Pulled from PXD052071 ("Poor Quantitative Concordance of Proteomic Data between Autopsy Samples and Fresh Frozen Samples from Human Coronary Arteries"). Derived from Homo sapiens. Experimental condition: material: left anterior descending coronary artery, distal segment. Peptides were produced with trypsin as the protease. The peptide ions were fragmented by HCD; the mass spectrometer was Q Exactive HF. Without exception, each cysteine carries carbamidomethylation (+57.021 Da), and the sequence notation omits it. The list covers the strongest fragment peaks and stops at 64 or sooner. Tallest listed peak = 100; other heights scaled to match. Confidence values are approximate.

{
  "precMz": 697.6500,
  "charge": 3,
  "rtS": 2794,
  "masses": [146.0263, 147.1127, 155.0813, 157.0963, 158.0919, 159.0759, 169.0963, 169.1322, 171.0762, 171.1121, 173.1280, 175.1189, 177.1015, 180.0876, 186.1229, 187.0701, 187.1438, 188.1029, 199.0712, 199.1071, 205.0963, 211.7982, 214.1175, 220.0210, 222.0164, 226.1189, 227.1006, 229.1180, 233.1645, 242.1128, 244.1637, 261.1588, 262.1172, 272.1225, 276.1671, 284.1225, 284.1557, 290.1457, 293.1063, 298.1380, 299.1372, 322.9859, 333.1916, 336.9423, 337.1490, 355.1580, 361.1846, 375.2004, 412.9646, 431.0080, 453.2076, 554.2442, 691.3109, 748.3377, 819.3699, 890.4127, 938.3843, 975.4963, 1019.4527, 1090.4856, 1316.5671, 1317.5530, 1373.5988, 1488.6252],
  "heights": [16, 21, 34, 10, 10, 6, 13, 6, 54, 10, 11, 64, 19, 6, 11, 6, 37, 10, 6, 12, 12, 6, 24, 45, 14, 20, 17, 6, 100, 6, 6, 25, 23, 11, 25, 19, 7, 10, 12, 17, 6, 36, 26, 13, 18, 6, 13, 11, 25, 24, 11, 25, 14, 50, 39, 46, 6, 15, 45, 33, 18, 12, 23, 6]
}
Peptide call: IFGGVEDGPEAEAAGHTYDR
Confidence: almost certain, 99%
Other candidates: none close
PTMs: none; Molecular formula: C90H131N25O33; Calculated mass: 2089.9341 Da; Mass error: -2.8 ppm; Share of listed intensity explained: 48%; From protein: GTP-binding protein RAD (RRAD, P55042); Residues: 110-129; Precursor neutral mass: 2089.928 Da; Residues the ladder does not order: I1-F2, V5-E6, P9-E10, H16-T17
Assigned peaks: 175.1189: y1 | 290.1457: y2 | 453.2076: y3 | 691.3109: y5 | 748.3377: y6 | 819.3699: y7 | 890.4127: y8 | 1019.4527: y9 | 1090.4856: y10 | 1316.5671: y12 | 1373.5988: y13 | 1488.6252: y14 | 261.1588: b2 | 375.2004: b4 | 158.0919: y1-17 | 233.1645: a2 | 214.1175: internal GGV | 262.1172: internal FGG | 272.1225: internal AEA | 284.1225: internal GPE | 298.1380: internal PEA | 355.1580: internal GPEA | 361.1846: internal FGGV